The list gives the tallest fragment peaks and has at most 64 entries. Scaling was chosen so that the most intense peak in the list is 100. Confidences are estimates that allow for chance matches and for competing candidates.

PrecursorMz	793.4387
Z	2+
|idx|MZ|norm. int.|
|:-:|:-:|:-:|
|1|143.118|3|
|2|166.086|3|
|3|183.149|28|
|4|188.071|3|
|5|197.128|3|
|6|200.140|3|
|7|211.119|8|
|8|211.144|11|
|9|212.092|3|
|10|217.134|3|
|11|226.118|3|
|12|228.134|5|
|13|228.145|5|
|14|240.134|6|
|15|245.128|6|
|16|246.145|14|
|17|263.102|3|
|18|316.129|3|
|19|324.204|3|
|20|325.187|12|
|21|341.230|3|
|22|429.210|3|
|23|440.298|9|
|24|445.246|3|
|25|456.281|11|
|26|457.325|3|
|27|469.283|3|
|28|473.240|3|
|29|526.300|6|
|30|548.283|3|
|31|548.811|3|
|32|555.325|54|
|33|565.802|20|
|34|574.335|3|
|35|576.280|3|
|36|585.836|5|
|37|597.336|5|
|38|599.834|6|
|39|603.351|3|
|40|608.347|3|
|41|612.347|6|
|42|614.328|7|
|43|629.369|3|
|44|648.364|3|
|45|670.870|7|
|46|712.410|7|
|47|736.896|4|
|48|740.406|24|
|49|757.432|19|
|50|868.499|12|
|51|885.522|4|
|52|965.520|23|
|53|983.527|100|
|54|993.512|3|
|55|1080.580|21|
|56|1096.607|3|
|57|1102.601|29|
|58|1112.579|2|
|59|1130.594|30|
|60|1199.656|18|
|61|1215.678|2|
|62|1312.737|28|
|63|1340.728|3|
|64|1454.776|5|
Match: ARIVDGQKDFPINL (99%)
Precursor error: +0.3 ppm; Explained intensity: 76%; Bonds covered: 12 of 13; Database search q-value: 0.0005; From protein: Serine carboxypeptidase ctsa-1.1 (ctsa-1.1, P52717); Taxon: Caenorhabditis elegans
Annotation:
983.53  b9
555.33  b5
1130.59  b10
1102.60  a10
183.15  int PI-CO
1312.74  a12
740.41  b7
965.52  b9-H2O
565.80  b10++
246.15  y2
325.19  int PIN
868.50  b8
456.28  y4
211.14  int PI
440.30  b4
211.12  b2-NH3
614.33  b11++
712.41  a7
670.87  b12++
612.35  b6
245.13  int FP
228.15  b2
228.13  y2-H2O
1454.78  b13
324.20  b3-NH3
217.13  int FP-CO
1340.73  b12
429.21  int DGQK
473.24  int DFPI
263.10  int DF
341.23  b3
603.35  y5
1112.58  b10-H2O

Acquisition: Taxon: Caenorhabditis elegans. Sample details: strain: syp-4::ha(ie29); gfp::cosa-1(meIs8); genotype: HA-tagged SYP-4, GFP-tagged COSA-1; material: meiotic nuclei from germline; time: young adult (48 hours after L1); medium: peptone-enriched nematode growth medium with E. coli OP50; treatment: bait: anti-HA antibody (SYP-4::HA); extract: anti-HA immunoprecipitation, in-gel digestion. Cleaved with chymotrypsin.